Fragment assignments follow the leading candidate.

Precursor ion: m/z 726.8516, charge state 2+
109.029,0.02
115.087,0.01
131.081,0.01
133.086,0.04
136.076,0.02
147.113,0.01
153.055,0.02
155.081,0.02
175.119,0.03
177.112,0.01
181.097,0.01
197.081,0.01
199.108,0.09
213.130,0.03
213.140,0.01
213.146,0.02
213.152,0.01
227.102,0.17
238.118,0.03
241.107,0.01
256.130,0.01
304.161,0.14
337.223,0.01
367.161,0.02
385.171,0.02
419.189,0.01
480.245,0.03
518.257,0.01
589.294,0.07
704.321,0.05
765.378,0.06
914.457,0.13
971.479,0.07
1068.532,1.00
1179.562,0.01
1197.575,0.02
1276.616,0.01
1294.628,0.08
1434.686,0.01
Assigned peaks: 147.113 is y1 +K, 1068.532 is y10, 1197.575 is y11 +E, 1294.628 is y12 +P, 256.130 is b3 +ASP, 385.171 is b4 +E, 1179.562 is y11-H2O, 1276.616 is y12-H2O, 238.118 is b3-H2O, 367.161 is b4-H2O, 131.081 is a2, 199.108 is internal-PE-CO, 227.102 is internal-PE
Possible sequences:
1) ASPEDGQEGLPQPK: high
Chemical formula: C61H97N17O24
Error: -0.4 ppm
Bond coverage: 4 of 13
Organism: Homo sapiens
Residues whose order the peaks leave open: A1-S2, D5-P13

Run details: Sample: Homo sapiens. enzyme=trypsin. The peptides were measured on Q Exactive HF. Fragments with a clear isotope pattern were recalculated as singly charged ions.